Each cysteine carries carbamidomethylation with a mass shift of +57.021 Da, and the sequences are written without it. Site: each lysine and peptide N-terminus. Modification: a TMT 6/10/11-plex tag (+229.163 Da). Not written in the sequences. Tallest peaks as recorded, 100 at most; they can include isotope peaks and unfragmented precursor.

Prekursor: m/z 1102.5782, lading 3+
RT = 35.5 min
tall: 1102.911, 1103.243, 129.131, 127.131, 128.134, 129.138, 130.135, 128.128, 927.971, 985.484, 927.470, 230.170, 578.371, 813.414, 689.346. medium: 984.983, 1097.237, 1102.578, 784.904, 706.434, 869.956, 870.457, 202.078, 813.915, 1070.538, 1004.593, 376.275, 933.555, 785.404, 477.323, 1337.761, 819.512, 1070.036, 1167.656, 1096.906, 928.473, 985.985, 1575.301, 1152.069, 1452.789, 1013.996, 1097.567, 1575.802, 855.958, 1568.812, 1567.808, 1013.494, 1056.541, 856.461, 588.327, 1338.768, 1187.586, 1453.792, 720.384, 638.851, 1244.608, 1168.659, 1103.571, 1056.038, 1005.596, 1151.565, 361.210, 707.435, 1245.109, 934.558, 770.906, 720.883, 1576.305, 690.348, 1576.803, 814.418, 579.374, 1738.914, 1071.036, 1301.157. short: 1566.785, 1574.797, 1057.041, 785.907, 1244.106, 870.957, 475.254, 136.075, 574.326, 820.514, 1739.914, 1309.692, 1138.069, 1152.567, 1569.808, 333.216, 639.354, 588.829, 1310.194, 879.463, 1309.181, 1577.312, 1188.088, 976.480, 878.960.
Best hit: MNVDKETYEGLN(deam)DGLYANLQTTK [very high, 99%]
Modified residues: deamidation on N12; Precursor mass error: +0.7 ppm; Backbone bonds with an ion: 21 of 22; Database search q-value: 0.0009; Precursor neutral mass: 3304.713 Da; Order taken from the database: K5-E6
Annotation: reporter ion 127.131, reporter ion 128.128, reporter ion 128.134, reporter ion 129.131, reporter ion 129.138, reporter ion 130.135, imm(Y) 136.075, cleaved tag 230.170, a1 333.216, b1 361.210, y1 376.275, b2 475.254, y2 477.323, b3 574.326, y3 578.371, y3 M+1 579.374, b6^2+ 588.327, b6^2+ M+1 588.829, b7^2+ 638.851, b7^2+ M+1 639.354, b4 689.346, b4 M+1 690.348, y4 706.434, y4 M+1 707.435, b8^2+ 720.384, b8^2+ M+1 720.883, b9^2+ 784.904, b9^2+ M+1 785.404, b9^2+ M+2 785.907, b10^2+ 813.414, b10^2+ M+1 813.915, b10^2+ M+2 814.418, y5 819.512, y5 M+1 820.514, b11^2+ 869.956, b11^2+ M+1 870.457, b11^2+ M+2 870.957, b12^2+ 927.470, b12^2+ M+1 927.971, b12^2+ M+2 928.473, y6 933.555, y6 M+1 934.558, b13^2+ 984.983, b13^2+ M+1 985.484, b13^2+ M+2 985.985, y7 1004.593, y7 M+1 1005.596, b14^2+ 1013.494, b14^2+ M+1 1013.996, b15^2+ 1070.036, b15^2+ M+1 1070.538, b15^2+ M+2 1071.036, p-NH3^3+ 1096.906, p-NH3^3+ M+1 1097.237, p-NH3^3+ M+2 1097.567, p^3+ 1102.578, p^3+ M+1 1102.911, p^3+ M+2 1103.243, p^3+ M+3 1103.571, b16^2+ 1151.565, b16^2+ M+1 1152.069, b16^2+ M+2 1152.567, y8 1167.656, y8 M+1 1168.659, b18^2+ 1244.106, b18^2+ M+1 1244.608, b18^2+ M+2 1245.109, y19^2+ 1309.181, y19^2+ M+1 1309.692, y19^2+ M+2 1310.194, y10 1337.761, y10 M+1 1338.768, y11 1452.789, y11 M+1 1453.792, y12 1567.808, y12 M+1 1568.812, y12 M+2 1569.808, b11 1738.914, b11 M+1 1739.914

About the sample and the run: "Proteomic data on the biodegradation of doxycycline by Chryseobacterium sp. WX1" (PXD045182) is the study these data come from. The sample derives from Chryseobacterium sp. P567. Recorded for this sample: strain: WX1; material: cells; time: 24 h; medium: doxycycline degradation medium. Enzyme used for proteolysis: trypsin. How were the spectra acquired? On Orbitrap Exploris 480, using HCD.